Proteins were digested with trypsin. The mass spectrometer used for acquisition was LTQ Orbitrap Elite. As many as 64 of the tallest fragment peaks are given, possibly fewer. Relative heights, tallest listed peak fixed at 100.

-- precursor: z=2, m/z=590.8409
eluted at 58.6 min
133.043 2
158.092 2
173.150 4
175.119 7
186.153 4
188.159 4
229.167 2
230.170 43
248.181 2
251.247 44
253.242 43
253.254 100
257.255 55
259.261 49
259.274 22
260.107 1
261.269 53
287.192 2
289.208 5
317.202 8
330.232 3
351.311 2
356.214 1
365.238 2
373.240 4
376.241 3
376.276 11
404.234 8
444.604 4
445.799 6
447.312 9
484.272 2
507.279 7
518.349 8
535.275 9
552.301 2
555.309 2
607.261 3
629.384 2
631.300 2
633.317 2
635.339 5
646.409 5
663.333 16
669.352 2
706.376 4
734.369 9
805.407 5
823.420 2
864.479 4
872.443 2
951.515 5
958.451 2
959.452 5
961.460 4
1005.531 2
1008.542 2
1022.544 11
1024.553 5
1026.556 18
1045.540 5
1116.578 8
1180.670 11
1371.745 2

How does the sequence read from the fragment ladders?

With m/z 590.8409 and charge 2+, the precursor has a neutral mass of 1179.667 Da.

y series read C-terminus first; origin at water plus a proton (19.018):
y1 376.276: +357.258 = K(+229.16)
y2 447.312: +71.036 = A
y3 518.349: +71.037 = A
y4 646.409: +128.060 = Q
y6 864.479: +218.070 = possibly A + M(+15.99), or M + S
From the final y ion to the whole peptide (MH+): 316.20 = S with the terminal +229.16

b fragments, read from the N-terminus, starting with one proton (1.007):
b1 317.202: +316.195 = S with the terminal +229.16
b2 404.234: +87.032 = S
b3 535.275: +131.041 = M
b4 663.333: +128.058 = Q
b5 734.369: +71.036 = A
b6 805.407: +71.038 = A
Delta (MH+ - H2O - last b): 357.26 = K(+229.16)

The matching sequence is (+229.16)-SSMQAAK(+229.16), which has a calculated mass of 1179.669 Da.

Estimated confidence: 99%
Matched peaks: 230.170 cleaved tag, 663.333 b4, 376.276 y1, 1180.670 precursor, 535.275 b3, 734.369 b5, 447.312 y2, 404.234 b2, 518.349 y3, 317.202 b1, 507.279 a3, 635.339 a4, 646.409 y4, 289.208 a1, 805.407 b6, 706.376 a5, 864.479 y6, 376.241 a2, 629.384 y4-NH3